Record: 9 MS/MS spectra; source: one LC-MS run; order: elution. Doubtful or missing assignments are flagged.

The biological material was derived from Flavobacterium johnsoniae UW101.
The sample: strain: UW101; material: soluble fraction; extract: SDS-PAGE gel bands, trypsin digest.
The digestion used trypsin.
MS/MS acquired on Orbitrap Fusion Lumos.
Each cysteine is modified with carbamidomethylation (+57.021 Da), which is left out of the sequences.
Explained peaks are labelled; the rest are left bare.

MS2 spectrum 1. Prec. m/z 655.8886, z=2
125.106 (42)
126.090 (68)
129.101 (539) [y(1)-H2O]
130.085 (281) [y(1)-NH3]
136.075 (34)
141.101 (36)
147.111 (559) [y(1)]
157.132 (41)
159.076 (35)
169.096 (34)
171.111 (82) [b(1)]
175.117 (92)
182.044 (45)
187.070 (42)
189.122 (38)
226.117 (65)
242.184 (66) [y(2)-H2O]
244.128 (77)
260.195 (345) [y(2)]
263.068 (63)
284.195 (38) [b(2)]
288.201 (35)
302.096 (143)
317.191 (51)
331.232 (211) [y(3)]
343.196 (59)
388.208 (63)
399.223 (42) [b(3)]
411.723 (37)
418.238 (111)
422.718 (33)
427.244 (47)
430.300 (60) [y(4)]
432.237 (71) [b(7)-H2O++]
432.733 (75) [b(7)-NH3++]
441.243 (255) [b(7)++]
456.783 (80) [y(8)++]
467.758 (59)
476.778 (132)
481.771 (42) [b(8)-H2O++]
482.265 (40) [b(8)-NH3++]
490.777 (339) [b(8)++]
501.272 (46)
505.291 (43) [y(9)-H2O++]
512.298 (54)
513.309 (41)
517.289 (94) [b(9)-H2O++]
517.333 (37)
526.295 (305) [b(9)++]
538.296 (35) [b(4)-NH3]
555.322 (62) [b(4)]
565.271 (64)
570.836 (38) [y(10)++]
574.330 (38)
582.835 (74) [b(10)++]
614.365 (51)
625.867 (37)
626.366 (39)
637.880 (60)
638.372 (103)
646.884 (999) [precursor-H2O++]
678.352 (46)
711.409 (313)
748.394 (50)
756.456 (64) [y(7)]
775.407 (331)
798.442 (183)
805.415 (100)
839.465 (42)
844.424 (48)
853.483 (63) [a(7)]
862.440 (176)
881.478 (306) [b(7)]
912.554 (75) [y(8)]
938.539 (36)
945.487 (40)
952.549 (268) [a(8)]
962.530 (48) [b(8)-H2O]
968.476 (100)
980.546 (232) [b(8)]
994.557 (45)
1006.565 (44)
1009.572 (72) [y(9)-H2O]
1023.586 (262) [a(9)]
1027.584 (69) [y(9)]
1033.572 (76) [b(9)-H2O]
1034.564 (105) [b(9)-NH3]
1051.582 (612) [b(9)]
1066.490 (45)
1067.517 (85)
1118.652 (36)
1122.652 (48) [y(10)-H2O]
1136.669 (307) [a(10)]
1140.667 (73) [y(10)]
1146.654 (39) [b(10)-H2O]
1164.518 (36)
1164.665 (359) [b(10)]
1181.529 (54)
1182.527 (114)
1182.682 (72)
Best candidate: [Acetyl]-KLDRPTQVALK - moderate, 70%; alternatively K[Acetyl]LDRPTQVALK - very weak, 20%
Measured neutral mass: 1309.763 Da

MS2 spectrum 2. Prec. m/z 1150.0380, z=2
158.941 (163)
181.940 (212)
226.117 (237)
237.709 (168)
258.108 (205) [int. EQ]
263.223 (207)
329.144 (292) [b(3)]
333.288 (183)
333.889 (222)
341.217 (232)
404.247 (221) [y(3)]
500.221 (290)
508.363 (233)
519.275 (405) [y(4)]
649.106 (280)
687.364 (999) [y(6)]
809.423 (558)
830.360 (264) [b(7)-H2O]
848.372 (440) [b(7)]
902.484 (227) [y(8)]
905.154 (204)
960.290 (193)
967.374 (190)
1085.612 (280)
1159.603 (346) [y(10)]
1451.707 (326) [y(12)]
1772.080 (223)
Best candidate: AEQEDKFYEWASKPAN[Deamidated]KEK - strong, 90%
Formula: C103H151N25O35
Bond coverage: 7 of 18
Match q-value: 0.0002
Measured neutral mass: 2298.061 Da

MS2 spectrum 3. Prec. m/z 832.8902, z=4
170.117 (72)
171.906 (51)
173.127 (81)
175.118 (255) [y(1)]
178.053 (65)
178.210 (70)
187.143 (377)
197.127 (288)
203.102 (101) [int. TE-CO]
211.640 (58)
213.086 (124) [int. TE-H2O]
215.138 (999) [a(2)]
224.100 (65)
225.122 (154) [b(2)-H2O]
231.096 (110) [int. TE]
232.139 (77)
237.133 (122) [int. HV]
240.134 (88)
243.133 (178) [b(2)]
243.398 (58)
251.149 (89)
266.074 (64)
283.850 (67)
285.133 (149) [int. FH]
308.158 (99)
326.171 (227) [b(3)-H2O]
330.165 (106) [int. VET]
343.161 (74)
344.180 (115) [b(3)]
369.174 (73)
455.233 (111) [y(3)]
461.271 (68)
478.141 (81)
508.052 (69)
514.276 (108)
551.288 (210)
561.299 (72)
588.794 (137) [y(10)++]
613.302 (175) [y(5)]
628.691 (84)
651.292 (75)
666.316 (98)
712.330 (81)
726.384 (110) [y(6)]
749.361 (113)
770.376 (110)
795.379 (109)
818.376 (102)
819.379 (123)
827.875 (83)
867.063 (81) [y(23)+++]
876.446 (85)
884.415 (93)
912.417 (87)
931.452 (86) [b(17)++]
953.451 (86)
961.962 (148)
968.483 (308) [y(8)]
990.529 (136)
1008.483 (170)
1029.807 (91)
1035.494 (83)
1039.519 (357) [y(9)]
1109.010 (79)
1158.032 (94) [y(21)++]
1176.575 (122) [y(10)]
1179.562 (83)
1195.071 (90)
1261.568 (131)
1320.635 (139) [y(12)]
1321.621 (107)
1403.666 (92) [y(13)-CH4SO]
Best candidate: EITEGSIFHVETYGLNAM[Oxidation]GSHANQLSAHE[Methyl]R - weak, 40%; alternatively another sequence or form - weak, 60%
Measured neutral mass: 3327.532 Da

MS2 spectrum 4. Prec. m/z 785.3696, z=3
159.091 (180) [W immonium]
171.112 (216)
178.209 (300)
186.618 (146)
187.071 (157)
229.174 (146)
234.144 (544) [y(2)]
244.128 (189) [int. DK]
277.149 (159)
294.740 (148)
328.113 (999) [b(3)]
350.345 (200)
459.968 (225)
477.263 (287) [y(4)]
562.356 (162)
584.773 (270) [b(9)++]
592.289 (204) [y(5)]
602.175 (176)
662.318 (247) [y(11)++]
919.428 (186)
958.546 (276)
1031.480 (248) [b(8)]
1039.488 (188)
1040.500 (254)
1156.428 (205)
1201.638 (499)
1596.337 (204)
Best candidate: [Delta:H(2)C(2)]-EGDLKEFWHFGQYVDKDSK - very weak, 35%; alternatively another sequence or form - moderate, 65%
Measured neutral mass: 2353.087 Da

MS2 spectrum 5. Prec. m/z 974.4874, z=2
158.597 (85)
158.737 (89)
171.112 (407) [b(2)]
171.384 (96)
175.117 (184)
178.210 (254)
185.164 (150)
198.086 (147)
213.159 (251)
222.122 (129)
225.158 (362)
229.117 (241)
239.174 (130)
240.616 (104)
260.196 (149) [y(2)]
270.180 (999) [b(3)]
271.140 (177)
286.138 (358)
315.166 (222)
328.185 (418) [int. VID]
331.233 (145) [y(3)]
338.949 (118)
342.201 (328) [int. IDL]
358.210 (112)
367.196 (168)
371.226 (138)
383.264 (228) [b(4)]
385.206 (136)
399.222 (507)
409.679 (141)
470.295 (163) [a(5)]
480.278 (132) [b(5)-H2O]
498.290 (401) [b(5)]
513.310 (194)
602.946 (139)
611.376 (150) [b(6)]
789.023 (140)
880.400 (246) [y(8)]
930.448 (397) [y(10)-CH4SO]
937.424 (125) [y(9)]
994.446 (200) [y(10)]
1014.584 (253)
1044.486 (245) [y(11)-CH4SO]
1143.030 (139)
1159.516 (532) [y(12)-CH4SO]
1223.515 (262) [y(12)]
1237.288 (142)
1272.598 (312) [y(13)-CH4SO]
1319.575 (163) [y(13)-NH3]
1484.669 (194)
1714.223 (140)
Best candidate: GLVIDLIDNGGGSM[Oxidation]EEAIK selected as M+1 - very strong, 99%
Formula: C82H139N21O31S
Bond coverage: 11 of 18
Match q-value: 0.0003
Measured neutral mass: 1946.960 Da (M+1 peak)

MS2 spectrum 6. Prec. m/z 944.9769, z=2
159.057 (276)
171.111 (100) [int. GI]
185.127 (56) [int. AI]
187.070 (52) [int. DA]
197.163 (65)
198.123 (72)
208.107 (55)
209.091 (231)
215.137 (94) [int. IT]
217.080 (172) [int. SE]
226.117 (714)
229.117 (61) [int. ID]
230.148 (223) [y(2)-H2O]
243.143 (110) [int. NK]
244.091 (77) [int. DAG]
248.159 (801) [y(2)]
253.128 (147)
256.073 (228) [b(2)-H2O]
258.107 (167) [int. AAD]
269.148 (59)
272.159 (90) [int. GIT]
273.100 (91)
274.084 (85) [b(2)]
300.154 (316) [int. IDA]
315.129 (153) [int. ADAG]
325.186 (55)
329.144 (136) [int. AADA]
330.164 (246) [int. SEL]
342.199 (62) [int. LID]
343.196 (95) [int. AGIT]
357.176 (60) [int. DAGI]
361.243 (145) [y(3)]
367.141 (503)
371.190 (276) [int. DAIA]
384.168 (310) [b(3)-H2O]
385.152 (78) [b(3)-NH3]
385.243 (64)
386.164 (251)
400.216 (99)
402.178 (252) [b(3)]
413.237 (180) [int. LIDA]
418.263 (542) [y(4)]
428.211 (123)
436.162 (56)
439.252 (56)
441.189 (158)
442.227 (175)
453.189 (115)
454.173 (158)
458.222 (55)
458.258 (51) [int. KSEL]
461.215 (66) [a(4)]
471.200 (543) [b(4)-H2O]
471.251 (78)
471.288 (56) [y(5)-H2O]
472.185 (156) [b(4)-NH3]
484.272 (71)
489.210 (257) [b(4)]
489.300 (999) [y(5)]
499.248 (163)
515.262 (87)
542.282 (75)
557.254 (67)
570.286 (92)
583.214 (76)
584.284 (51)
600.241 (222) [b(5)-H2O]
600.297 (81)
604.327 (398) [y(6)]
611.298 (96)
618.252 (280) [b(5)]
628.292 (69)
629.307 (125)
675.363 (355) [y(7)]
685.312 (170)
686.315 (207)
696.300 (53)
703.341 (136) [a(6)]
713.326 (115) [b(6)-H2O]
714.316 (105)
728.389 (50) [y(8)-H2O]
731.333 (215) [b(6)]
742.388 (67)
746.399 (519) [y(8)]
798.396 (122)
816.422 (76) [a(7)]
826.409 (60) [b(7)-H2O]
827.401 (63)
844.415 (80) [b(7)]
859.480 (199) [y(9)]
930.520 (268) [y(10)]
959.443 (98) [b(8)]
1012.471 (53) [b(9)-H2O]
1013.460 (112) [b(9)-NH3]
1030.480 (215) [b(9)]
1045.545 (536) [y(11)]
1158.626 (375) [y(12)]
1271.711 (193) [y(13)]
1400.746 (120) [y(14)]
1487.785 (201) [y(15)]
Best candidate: [Formyl]-MNKSELIDAIAADAGITK - weak, 60%; alternatively MNK[Formyl]SELIDAIAADAGITK - very weak, 30%
Measured neutral mass: 1887.939 Da

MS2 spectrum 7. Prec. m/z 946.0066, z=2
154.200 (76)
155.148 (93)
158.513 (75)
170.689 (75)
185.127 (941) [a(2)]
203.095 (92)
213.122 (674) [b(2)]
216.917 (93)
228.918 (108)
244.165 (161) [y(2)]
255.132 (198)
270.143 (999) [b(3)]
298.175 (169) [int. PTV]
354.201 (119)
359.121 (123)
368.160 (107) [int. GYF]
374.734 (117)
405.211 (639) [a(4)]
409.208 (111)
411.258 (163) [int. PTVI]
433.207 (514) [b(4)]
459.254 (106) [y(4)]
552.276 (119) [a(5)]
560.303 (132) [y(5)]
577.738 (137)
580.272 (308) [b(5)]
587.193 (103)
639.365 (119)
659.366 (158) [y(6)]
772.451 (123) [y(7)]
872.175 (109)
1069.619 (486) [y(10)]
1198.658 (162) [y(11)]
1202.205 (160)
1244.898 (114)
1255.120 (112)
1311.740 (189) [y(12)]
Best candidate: [Delta:H(2)C(2)]-SVGYFIEPTVIVTTNPK - strong, 85%; alternatively another sequence or form - very weak, 15%
Bond coverage: 11 of 16
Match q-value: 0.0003
Measured neutral mass: 1889.999 Da

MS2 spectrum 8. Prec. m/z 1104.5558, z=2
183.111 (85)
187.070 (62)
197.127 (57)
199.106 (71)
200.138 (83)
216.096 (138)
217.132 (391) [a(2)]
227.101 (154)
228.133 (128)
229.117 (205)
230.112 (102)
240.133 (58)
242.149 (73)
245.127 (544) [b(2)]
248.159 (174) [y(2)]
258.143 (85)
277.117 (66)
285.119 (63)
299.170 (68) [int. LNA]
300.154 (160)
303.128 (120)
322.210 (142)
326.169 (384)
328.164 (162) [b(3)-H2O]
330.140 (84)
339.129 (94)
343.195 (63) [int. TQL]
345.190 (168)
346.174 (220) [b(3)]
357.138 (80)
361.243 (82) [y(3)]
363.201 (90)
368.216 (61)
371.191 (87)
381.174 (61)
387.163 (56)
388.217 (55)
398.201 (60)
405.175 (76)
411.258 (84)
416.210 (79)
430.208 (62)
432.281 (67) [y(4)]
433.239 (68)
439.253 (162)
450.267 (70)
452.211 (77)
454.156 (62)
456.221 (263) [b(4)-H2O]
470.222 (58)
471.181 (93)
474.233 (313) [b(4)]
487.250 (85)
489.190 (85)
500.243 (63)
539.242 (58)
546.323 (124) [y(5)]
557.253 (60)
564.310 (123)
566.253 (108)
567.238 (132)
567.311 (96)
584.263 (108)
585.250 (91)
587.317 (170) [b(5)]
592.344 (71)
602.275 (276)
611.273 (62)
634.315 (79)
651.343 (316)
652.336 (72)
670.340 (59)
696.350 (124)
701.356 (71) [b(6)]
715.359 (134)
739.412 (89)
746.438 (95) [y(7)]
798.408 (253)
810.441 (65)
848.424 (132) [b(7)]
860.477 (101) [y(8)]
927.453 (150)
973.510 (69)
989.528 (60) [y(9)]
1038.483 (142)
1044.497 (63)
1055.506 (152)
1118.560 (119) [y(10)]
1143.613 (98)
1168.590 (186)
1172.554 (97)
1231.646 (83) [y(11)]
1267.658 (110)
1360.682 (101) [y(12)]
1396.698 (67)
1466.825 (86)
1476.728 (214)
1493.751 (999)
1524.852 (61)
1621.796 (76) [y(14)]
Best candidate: [Delta:H(2)C(2)]-FATQLNFEIEENSLNAITK - strong, 90%
Bond coverage: 15 of 18
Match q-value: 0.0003
Measured neutral mass: 2207.097 Da

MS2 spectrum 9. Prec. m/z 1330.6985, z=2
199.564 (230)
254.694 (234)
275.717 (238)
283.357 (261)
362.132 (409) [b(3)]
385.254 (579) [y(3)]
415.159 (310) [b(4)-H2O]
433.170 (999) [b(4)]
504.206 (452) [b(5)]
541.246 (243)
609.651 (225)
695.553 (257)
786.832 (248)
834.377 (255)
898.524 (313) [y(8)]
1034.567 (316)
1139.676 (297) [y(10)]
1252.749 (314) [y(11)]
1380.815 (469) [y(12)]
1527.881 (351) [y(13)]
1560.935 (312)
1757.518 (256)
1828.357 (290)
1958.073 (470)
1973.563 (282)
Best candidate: [Acetyl]-DFGAALSPFNAFQIIQGLETLPIR - weak, 40%; alternatively another sequence or form - weak, 60%
Measured neutral mass: 2659.382 Da